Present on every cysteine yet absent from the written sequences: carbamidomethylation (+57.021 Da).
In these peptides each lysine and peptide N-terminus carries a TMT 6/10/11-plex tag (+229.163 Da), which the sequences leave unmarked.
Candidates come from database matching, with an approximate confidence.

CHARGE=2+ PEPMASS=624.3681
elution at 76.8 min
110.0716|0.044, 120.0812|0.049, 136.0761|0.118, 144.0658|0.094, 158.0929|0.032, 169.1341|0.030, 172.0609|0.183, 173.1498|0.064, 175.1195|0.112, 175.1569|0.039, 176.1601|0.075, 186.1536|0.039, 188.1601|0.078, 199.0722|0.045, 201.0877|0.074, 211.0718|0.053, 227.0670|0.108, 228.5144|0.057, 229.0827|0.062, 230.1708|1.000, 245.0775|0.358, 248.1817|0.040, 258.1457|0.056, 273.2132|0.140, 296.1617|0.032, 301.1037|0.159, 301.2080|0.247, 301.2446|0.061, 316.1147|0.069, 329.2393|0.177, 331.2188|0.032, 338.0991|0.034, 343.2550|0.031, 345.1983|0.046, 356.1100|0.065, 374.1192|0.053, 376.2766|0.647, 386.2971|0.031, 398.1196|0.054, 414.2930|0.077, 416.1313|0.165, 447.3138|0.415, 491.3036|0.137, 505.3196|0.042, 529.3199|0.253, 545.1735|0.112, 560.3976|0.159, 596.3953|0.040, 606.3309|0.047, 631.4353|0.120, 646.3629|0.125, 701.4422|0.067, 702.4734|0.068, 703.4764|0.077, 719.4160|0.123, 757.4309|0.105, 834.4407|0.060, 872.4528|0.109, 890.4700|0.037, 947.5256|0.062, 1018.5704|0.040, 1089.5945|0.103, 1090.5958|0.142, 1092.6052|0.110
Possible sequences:
* AIDLDDK (confidence 99%)
Elemental formula: C49[13C]8H96N10[15N]2O18
Theoretical neutral mass: 1246.7175 Da
Matched intensity: 41%
Cleavages seen: 6 of 6
Protein: Fimbrin (SAC6, P32599)
Residues: 27-33
Protein's organism: Saccharomyces cerevisiae
Neutral mass: 1246.722 Da
What each peak is: 376.2766 [y1]; 491.3036 [y2]; 606.3309 [y3]; 719.4160 [y4]; 834.4407 [y5]; 947.5256 [y6]; 301.2080 [b1]; 414.2930 [b2]; 529.3199 [b3]; 757.4309 [b5]; 872.4528 [b6]; 273.2132 [a1]; 386.2971 [a2]; 230.1708 [cleaved tag]

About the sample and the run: The sample is from Saccharomyces cerevisiae. Sample conditions: strain: BY4743 (diploid); material: isolated nuclei. Digested with trypsin. These spectra were measured on Q Exactive.